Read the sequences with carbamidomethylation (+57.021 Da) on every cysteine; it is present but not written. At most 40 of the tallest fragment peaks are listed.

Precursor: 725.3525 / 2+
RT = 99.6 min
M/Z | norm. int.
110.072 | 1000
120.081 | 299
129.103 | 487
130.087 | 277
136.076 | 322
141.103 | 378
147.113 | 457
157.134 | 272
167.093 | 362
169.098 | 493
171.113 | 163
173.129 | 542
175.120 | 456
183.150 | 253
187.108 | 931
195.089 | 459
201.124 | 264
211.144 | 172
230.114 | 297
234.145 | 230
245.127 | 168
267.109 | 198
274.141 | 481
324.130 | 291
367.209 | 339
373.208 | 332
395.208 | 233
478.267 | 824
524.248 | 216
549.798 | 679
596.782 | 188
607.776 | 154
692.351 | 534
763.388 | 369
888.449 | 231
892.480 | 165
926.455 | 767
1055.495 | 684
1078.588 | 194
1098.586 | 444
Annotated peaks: y1 (175.12), y5 (692.35), y6 (763.39), y7 (926.46), y8 (1055.50), y9²⁺ (596.78), b2 (201.12), b4 (395.21), b5 (524.25), y2-NH3 (245.13), a2 (173.13), a4 (367.21), internal GHE (324.13), imm. H (110.07), imm. F (120.08), imm. Y (136.08)
Match: SLGHEYAPFWSR
Chance of being right: 99%
Monoisotopic mass: 1448.6837 Da
Precursor error: +4.7 ppm
Protein's organism: Caenorhabditis elegans
Observed mass: 1448.690 Da
Stretches of unproven order: S1-L2, P8-S11

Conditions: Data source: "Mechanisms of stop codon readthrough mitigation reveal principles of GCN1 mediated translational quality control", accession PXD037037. Species in the dataset: Caenorhabditis elegans and Homo sapiens. The proteins underwent trypsin digestion. The instrument was Q Exactive HF, and the fragmentation method was HCD.